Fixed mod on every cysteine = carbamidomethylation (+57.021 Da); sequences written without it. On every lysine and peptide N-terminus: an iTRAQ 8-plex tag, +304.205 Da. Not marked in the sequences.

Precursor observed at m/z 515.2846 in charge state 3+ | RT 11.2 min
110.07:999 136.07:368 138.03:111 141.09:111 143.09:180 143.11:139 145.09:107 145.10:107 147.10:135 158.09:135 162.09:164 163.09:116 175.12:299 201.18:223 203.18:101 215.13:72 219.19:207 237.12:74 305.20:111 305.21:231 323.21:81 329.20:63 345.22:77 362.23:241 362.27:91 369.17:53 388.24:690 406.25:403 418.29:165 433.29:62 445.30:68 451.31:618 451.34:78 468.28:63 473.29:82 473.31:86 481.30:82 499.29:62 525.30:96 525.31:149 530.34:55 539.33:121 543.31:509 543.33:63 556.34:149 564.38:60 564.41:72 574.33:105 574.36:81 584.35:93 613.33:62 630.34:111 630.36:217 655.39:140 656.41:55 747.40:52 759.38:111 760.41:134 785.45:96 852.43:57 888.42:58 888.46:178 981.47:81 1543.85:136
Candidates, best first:
1) THLEEN[+0.9840]GIGIR, about even
Identified fragments: y3 = 345.22, b1 = 406.25, b2-H2O = 525.31, b2 = 543.31, y6-NH3 = 613.33, y6 = 630.36, b3 = 656.41, b4 = 785.45, y8 = 888.46, p = 1543.85

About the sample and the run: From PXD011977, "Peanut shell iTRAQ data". Species: Arachis hypogaea. Conditions of this sample: run type: fraction series; material: shell; extract: high-pH reversed-phase peptide fraction; itraq channels: mixed treatment conditions. Proteolysis: trypsin. The experiment used TripleTOF 5600 as its mass spectrometer.